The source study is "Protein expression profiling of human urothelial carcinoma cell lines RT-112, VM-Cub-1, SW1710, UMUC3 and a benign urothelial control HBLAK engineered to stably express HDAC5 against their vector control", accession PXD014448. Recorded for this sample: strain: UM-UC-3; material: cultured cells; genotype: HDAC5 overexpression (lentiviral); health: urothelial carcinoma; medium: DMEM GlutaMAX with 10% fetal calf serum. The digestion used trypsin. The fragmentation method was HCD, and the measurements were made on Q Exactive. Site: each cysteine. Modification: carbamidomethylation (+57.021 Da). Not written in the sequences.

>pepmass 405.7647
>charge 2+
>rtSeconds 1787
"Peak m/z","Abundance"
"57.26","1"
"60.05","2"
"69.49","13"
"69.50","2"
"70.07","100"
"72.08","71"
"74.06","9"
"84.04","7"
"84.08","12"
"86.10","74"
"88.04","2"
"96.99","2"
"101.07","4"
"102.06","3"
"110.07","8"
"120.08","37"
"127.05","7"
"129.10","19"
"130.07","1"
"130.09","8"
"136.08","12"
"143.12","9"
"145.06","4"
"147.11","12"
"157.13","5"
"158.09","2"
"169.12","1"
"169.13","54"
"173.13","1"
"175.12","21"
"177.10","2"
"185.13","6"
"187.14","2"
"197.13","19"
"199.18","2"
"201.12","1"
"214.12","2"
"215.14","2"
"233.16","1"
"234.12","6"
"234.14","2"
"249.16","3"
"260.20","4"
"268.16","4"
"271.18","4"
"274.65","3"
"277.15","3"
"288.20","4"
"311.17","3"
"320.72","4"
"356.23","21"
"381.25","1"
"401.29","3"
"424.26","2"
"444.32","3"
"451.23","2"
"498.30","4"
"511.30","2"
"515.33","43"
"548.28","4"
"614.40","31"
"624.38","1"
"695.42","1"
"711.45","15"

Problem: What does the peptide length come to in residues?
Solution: The peptide has 7 residues.

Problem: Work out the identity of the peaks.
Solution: 175.12: y1, 288.20: y2, 401.29: y3, 515.33: y4, 614.40: y5, 711.45: y6, 356.23: y6++, 197.13: b2, 158.09: y1-NH3, 271.18: y2-NH3, 498.30: y4-NH3, 169.13: a2, 214.12: internal-VN, 311.17: internal-PVN, 424.26: internal-PVNL, 70.07: imm. P, 72.08: imm. V, 86.10: imm. L/I

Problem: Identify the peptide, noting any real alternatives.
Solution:
1. VPVNLLR [99%]

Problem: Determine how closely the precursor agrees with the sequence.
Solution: The mass error is +3.1 ppm, as the calculated m/z is 405.7634.

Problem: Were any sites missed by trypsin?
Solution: None present.